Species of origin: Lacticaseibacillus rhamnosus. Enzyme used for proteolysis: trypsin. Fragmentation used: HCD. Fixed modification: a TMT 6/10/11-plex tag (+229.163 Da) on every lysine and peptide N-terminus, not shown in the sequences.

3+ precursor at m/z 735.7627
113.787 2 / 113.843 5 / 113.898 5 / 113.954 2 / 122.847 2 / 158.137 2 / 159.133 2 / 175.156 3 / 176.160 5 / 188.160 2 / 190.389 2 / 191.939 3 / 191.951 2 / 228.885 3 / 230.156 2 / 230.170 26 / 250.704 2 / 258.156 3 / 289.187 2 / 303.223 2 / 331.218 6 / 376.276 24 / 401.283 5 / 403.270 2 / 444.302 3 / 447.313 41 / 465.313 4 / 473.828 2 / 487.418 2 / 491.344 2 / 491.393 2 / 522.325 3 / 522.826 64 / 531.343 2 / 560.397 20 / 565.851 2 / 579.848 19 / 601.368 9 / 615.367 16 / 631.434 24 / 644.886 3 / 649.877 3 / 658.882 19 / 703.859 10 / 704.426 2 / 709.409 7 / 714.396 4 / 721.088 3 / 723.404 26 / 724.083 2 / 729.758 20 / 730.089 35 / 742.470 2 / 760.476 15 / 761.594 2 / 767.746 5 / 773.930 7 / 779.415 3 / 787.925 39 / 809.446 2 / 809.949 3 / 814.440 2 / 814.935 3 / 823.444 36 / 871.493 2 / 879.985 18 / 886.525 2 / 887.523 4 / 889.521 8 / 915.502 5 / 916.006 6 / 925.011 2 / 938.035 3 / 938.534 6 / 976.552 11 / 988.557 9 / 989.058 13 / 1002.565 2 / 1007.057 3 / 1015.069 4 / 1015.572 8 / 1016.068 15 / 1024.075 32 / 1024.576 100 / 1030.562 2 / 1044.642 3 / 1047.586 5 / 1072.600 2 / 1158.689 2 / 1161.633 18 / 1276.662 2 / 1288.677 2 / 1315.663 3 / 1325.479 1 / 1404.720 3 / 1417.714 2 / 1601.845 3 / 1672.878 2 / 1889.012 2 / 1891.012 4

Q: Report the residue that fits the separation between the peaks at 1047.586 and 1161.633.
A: The distance between the peaks is 114.047, which fits the residue mass of asparagine (N), 114.043.

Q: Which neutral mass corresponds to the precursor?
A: Result 2204.266 Da; calc: (m/z − 1.00728) × 3.

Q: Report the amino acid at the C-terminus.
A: K (lysine).

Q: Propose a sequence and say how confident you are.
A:
- TLKQDNASEEAIAK, probability 0.99

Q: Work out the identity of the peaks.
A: 522.83 b5++, 447.31 y2, 787.93 b10++, 823.44 b11++, 730.09 precursor-NH3+++, 230.17 intact tag, 723.40 b9++, 631.43 y4, 376.28 y1, 729.76 precursor-H2O+++, 560.40 y3, 579.85 b6++, 658.88 b8++, 879.99 b12++, 1161.63 y9, 615.37 b7++, 760.48 y5, 976.55 y7, 889.52 y6, 916.01 b13++ M+1, 938.53 y13++ M+1, 331.22 b1, 401.28 b3++, 915.50 b13++, 1047.59 y8, 465.31 b4++, 714.40 b9-H2O++, 444.30 b2, 779.42 b10-NH3++, 938.04 y13++, 649.88 b8-H2O++, 814.94 b11-NH3++, 1404.72 y11, 1044.64 b5, 303.22 a1, 814.44 b11-H2O++, 1030.56 y8-NH3, 1276.66 y10, 742.47 y5-H2O, 1158.69 b6

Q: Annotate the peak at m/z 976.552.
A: m/z: 976.552 | Ion: y7 | Description: the last 7 residues (SEEAIAK), charge 1+

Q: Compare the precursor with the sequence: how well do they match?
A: Against the calculated m/z of 735.7613, the error is +1.9 ppm.